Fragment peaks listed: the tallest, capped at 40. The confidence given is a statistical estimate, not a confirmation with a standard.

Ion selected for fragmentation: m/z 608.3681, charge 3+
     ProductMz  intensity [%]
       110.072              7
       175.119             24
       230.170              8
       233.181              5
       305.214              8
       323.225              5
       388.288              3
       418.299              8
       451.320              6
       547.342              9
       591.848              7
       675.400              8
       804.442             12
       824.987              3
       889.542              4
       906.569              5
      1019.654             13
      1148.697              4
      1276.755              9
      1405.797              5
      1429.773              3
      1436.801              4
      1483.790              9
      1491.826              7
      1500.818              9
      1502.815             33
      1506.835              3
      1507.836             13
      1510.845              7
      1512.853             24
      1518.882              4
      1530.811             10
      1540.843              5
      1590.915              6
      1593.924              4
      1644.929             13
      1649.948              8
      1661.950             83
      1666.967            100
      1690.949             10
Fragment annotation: y1 +R = 175.119 | y5 = 906.569 | y6 +I = 1019.654 | y7 +E = 1148.697 | y8 +Q = 1276.755 | y9 +E = 1405.797 | b1 +(+304.21)-L = 418.299 | b2 +E = 547.342 | b3 +Q = 675.400 | b4 +E = 804.442 | b9^2 = 824.987 | y5-NH3 = 889.542 | tag ion = 305.214
Ranked matches:
#1 (+304.21)-LEQEIGK(+304.21)LER	99%
Formula: C68[13C]14H141N17[15N]4O24
Monoisotopic mass: 1822.0809 Da
Share of listed intensity explained: 22%
Bond coverage: 6 of 9
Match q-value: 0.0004
Stretches of unproven order: G6-E9

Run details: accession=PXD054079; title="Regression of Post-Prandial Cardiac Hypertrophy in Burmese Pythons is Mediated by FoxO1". Organism of origin: Python bivittatus. Conditions of this sample: material: heart ventricle tissue; mixed: pooled feeding timepoints (TMT multiplex). enzyme=trypsin. What were the spectra measured on? Q Exactive HF-X. The peak lists were processed by MaxQuant, which moves fragments of known charge to their 1+ m/z.